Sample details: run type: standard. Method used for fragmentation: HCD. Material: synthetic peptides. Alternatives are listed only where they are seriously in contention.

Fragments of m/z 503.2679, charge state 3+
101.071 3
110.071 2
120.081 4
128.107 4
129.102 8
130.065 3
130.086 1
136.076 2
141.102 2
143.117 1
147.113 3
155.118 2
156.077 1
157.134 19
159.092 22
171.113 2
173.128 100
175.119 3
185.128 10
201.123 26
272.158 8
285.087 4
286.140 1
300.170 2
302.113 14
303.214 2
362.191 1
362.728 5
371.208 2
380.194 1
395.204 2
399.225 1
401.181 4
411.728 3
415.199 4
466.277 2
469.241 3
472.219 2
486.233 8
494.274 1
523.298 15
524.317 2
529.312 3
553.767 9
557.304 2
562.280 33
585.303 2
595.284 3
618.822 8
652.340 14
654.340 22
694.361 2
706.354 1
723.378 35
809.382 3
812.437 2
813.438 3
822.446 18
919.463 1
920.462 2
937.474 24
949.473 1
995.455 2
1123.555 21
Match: TVAIWDVAEGYRK
Probability: 99%
Lower-ranked matches: none found
Matched peaks: y1-18 = 129.102, y1-17 = 130.086, imm. Y = 136.076, int(VA-28) = 143.117, y1 = 147.113, int(AI-28) = 157.134, imm. W = 159.092, int(VA) = 171.113, a2 = 173.128, int(AI) = 185.128, b2 = 201.123, b3 = 272.158, int(DVA) = 286.140, int(IW) = 300.170, int(WD) = 302.113, y2 = 303.214, y6(2+) = 362.191, int(AIW) = 371.208, int(WDV) = 401.181, y7(2+) = 411.728, int(IWD) = 415.199, y3 = 466.277, y8(2+) = 469.241, int(WDVA) = 472.219, int(AIWD) = 486.233, y4 = 523.298, y9-17(2+) = 553.767, y9(2+) = 562.280, y10(2+) = 618.822, y5 = 652.340, y11(2+) = 654.340, y6-17 = 706.354, y6 = 723.378, y7 = 822.446, y8-18 = 919.463, y8 = 937.474, y9 = 1123.555